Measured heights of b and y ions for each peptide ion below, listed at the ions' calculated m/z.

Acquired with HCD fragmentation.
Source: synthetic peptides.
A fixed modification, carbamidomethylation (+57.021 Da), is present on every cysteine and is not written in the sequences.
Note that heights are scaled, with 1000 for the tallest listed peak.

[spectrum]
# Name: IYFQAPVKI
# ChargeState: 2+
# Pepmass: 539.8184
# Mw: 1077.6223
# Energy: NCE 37
M/Z Int. annotation
132.102 40 y1
228.663 20 y4 2+
260.197 960 y2
277.155 420 b2
359.265 80 y3
424.223 50 b3
456.318 1000 y4
527.355 520 y5
623.319 20 b5
655.414 110 y6
802.482 600 y7
965.545 310 y8

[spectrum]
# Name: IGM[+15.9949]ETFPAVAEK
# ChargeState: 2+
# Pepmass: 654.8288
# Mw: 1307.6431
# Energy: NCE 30
M/Z Int. annotation
147.113 110 y1
171.113 120 b2
276.155 90 y2
307.679 20 y6 2+
318.148 200 b3
347.193 360 y3
446.261 110 y4
447.191 100 b4
517.298 50 y5
548.238 40 b5
569.776 180 y10 2+
598.287 30 y11 2+
614.351 1000 y6
695.307 60 b6
761.419 550 y7
862.467 600 y8
962.465 20 b9
991.509 560 y9
1138.545 30 y10
1195.566 220 y11

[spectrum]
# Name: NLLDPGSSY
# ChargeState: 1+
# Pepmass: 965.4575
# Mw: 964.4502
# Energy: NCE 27
M/Z Int. annotation
228.134 90 b2
269.113 10 y2
341.218 50 b3
356.145 20 y3
413.167 10 y4
456.245 60 b4
510.219 1000 y5
610.320 20 b6
625.246 180 y6
697.352 60 b7
738.330 10 y7
784.384 40 b8

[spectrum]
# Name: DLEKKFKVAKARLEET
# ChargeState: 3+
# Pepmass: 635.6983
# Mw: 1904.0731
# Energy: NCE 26
M/Z Int. annotation
120.066 250 y1
229.118 500 b2
445.261 500 b7 2+
459.256 250 y8 2+
494.795 750 b8 2+
508.790 500 y9 2+
530.313 750 b9 2+
594.361 1000 b10 2+
646.372 500 y11 2+
710.420 750 y12 2+
718.373 500 y6
774.467 750 y13 2+
838.988 750 y14 2+
846.468 250 y7
893.515 500 b15 2+
917.505 500 y8

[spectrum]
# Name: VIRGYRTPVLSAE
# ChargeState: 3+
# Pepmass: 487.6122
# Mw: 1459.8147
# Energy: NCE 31
M/Z Int. annotation
148.060 900 y1
213.160 10 b2
219.098 260 y2
306.130 40 y3
369.261 20 b3
423.751 30 b7 2+
521.811 410 b9 2+
578.353 500 b10 2+
621.870 1000 b11 2+
657.388 820 b12 2+

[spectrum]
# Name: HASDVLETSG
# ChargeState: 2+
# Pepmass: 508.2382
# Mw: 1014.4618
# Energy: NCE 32
M/Z Int. annotation
163.071 510 y2
209.103 280 b2
264.119 130 y3
296.135 30 b3
312.161 30 b6 2+
376.682 30 b7 2+
393.162 40 y4
411.162 240 b4
427.206 40 b8 2+
510.231 1000 b5
605.314 60 y6
623.315 810 b6
752.357 540 b7
853.405 80 b8

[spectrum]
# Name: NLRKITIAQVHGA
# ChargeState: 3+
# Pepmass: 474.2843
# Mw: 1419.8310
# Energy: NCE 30
M/Z Int. annotation
147.076 160 y2
228.134 107 b2
284.135 626 y3
313.211 173 b5 2+
363.735 80 b6 2+
383.204 200 y4
455.795 67 b8 2+
511.262 213 y5
512.330 293 b4
519.825 80 b9 2+
569.359 173 b10 2+
582.299 1000 y6
625.414 213 b5
695.383 293 y7
726.462 120 b6
796.431 133 y8

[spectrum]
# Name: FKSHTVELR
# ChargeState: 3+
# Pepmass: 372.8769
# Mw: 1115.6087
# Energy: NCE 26
M/Z Int. annotation
175.119 221 y1
250.634 116 b4 2+
258.661 21 y4 2+
276.171 74 b2
288.203 758 y2
301.158 189 b5 2+
309.184 32 y5 2+
350.692 53 b6 2+
377.714 379 y6 2+
415.214 21 b7 2+
417.246 1000 y3
421.230 684 y7 2+
485.277 958 y8 2+
500.262 179 b4
516.314 779 y4
601.309 63 b5
617.362 874 y5
754.421 126 y6
841.453 200 y7

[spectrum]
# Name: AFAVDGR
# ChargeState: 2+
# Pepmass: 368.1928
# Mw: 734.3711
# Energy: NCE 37
M/Z Int. annotation
175.119 110 y1
219.113 220 b2
232.140 1000 y2
290.150 20 b3
347.167 150 y3
446.236 140 y4
517.273 430 y5
664.341 20 y6

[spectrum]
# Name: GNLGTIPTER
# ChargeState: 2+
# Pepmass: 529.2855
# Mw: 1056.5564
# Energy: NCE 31
M/Z Int. annotation
172.072 450 b2
175.119 80 y1
285.156 80 b3
342.177 20 b4
405.209 20 y3
443.225 20 b5
502.262 1000 y4
615.346 250 y5
716.394 270 y6
773.415 860 y7
886.499 140 y8

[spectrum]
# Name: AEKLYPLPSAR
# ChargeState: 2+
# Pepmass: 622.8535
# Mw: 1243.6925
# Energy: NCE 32
M/Z Int. annotation
175.119 40 y1
201.087 40 b2
329.182 60 b3
402.224 20 y7 2+
430.241 80 y4
442.266 280 b4
522.814 90 y9 2+
543.325 20 y5
605.329 150 b5
640.378 1000 y6
803.441 620 y7
916.525 360 y8